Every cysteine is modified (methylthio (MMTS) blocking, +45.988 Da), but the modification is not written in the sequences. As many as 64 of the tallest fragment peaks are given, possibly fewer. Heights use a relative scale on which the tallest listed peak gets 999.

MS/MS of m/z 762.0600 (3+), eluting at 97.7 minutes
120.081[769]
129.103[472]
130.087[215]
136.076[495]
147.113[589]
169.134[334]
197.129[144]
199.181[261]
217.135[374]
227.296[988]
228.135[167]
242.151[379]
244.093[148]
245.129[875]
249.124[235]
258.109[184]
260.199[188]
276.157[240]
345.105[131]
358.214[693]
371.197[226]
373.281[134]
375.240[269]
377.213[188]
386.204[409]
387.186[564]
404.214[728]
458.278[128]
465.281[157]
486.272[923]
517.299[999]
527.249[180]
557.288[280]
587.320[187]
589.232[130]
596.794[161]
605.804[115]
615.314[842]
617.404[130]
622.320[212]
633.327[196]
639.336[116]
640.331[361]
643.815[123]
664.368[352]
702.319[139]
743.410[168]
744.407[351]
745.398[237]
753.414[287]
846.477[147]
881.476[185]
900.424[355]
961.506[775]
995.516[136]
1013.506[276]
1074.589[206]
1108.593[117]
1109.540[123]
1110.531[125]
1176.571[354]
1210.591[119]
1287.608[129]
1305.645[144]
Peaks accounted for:
147.113,y1
557.288,y4
900.424,y7
1013.506,y8
1176.571,y9
197.129,b2
527.249,b5
640.331,b6
753.414,b7
881.476,b8
1108.593,b10
129.103,y1-18
130.087,y1-17
1287.608,y10-17
643.815,y10-18^2
622.320,b6-18
169.134,a2
136.076,Imm-Y
Leading candidate: PVNESIIQVQYIDEVWSHK
Probability: 0.99
Mods: none
Elemental formula: C104H158N26O32
Calculated monoisotopic mass: 2283.1535 Da
Share of listed intensity explained: 25%
Backbone bonds with an ion: 10 of 18
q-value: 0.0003
Protein match: Glutathione S-transferase U19 (GSTU19, Q9ZRW8)
Precursor neutral mass: 2283.158 Da
Residues the ladder does not order: P1-V2, N3-S5, V9-Q10, D13-V15, W16-H18

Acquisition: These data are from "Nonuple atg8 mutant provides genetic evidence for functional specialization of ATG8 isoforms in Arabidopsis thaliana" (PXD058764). Species of origin: Arabidopsis thaliana. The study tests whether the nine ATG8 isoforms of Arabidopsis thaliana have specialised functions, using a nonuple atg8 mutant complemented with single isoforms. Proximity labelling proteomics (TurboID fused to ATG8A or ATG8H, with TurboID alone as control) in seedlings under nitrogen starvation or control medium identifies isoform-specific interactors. Sample conditions: strain: Col-0; material: seedlings, 7-day-old; extract: streptavidin pull-down of biotinylated proteins, on-bead trypsin digest. The digesting enzyme was trypsin. Acquisition: HCD on Orbitrap Exploris 480.